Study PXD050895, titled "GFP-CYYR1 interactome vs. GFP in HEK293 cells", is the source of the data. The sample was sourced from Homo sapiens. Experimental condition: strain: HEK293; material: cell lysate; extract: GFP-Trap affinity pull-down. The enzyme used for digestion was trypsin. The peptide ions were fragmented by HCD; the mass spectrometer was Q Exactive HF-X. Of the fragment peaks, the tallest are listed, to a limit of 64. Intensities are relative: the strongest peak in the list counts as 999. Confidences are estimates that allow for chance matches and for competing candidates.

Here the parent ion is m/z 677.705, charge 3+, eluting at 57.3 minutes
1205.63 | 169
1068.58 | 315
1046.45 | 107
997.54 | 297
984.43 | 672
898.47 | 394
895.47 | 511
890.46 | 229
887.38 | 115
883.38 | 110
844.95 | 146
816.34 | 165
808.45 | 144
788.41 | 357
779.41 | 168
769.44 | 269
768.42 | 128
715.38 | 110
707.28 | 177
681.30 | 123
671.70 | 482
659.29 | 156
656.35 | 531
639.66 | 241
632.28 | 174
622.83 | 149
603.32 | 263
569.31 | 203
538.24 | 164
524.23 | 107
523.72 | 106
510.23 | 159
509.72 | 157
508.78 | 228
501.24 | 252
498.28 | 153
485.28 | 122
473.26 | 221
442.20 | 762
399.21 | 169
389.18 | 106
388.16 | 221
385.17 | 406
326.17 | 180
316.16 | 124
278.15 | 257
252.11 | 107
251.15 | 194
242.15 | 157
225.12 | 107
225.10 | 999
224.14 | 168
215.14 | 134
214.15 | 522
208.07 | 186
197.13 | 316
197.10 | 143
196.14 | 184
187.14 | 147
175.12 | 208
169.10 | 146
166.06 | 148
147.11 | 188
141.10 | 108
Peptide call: QLTLEQLHAVEISAVHSR
Probability: 99%
PTMs: none; Chemical formula: C88H147N27O28; Explained intensity: 50%; Backbone bonds with an ion: 13 of 17; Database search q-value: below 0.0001; Taxon: Homo sapiens
Fragment ions: 175.12 is y1, 187.14 is int LT-28, 197.13 is int LT-18, 214.15 is a2, 215.14 is int LT, 224.14 is b2-18, 225.12 is b2-17, 242.15 is b2, 251.15 is int LH, 326.17 is b3-17, 399.21 is y3, 473.26 is b8-18^2, 498.28 is y4, 508.78 is b9-18^2, 569.31 is y5, 603.32 is y11^2, 622.83 is b11-18^2, 656.35 is y6, 671.70 is p-18^3, 715.38 is y13-17^2, 769.44 is y7, 779.41 is y14-18^2, 788.41 is y14^2, 808.45 is b7-18, 844.95 is y15^2, 895.47 is y16^2, 898.47 is y8, 997.54 is y9, 1068.58 is y10, 1205.63 is y11
Probably co-isolated: SHYLMHNYPAFMMEMK, charge 3, m/z 677.30; its peaks: 147.11 is y1, 225.10 is b2, 278.15 is y2, 388.16 is b3, 501.24 is b4, 538.24 is y4, 816.34 is y6, 883.38 is b7, 887.38 is y7, 984.43 is y8, 1046.45 is b8